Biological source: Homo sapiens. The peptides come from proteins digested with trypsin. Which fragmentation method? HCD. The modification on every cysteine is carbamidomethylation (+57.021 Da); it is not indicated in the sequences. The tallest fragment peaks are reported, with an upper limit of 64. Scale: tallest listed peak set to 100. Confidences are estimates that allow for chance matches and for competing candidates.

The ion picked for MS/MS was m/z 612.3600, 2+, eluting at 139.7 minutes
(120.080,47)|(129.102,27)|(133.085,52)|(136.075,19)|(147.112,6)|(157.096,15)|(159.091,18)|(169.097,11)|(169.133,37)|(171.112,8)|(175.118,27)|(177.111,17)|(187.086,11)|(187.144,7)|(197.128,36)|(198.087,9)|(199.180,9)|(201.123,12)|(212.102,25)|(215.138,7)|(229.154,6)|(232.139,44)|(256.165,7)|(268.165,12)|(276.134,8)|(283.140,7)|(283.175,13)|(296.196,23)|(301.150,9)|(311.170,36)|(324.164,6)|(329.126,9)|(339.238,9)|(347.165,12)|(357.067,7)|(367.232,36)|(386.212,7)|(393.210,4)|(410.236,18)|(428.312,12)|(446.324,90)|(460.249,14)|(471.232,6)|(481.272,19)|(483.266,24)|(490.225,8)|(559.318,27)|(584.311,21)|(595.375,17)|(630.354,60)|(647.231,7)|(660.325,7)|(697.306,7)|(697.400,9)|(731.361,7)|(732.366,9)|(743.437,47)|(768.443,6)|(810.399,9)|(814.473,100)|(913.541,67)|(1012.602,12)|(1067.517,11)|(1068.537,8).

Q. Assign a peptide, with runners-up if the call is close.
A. {"(carb)-APVVAIAVLDGR": "90%"}

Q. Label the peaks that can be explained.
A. 175.118 [y1], 232.139 [y2], 347.165 [y3], 460.249 [y4], 559.318 [y5], 630.354 [y6], 743.437 [y7], 814.473 [y8], 913.541 [y9], 1012.602 [y10], 212.102 [b2], 311.170 [b3], 410.236 [b4], 481.272 [b5], 283.175 [a3], 169.133 [int PV-CO], 171.112 [int VA], 197.128 [int PV], 256.165 [int AIA], 296.196 [int PVV], 367.232 [int PVVA]

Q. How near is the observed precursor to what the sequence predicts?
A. With a calculated m/z of 612.3590, the error comes to +1.7 ppm.

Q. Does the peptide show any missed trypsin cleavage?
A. No missed cleavages.